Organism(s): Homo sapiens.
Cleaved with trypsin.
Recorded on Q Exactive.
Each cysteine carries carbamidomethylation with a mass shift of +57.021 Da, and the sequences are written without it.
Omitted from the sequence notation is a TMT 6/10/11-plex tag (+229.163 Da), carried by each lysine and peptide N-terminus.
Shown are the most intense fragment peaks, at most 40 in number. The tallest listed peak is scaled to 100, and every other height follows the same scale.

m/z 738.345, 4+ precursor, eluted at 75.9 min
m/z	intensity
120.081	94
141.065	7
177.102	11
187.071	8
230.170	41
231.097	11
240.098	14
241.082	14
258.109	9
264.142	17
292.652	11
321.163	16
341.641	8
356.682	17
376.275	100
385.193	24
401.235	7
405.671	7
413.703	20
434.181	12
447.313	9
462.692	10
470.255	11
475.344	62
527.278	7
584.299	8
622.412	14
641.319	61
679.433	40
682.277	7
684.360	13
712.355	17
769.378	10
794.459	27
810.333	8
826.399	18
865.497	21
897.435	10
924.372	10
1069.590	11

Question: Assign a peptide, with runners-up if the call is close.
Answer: GGGS[+79.9663]GGGAGGAGGGVTEEQEGFADGFVK
Assignment confidence: 99%

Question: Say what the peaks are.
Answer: 120.081 immonium F | 187.071 int EG | 230.170 whole tag | 231.097 int TE | 240.098 int EQ-H2O | 258.109 int EQ | 376.275 y_1 | 401.235 b_3 | 470.255 b_4-H3PO4 | 475.344 y_2 | 527.278 b_5-H3PO4 | 584.299 b_6-H3PO4 | 622.412 y_3 | 641.319 b_7-H3PO4 | 679.433 y_4 | 682.277 b_6 | 712.355 b_8-H3PO4 | 769.378 b_9-H3PO4 | 794.459 y_5 | 810.333 b_8 | 826.399 b_10-H3PO4 | 865.497 y_6 | 897.435 b_11-H3PO4 | 924.372 b_10 | 1069.590 y_8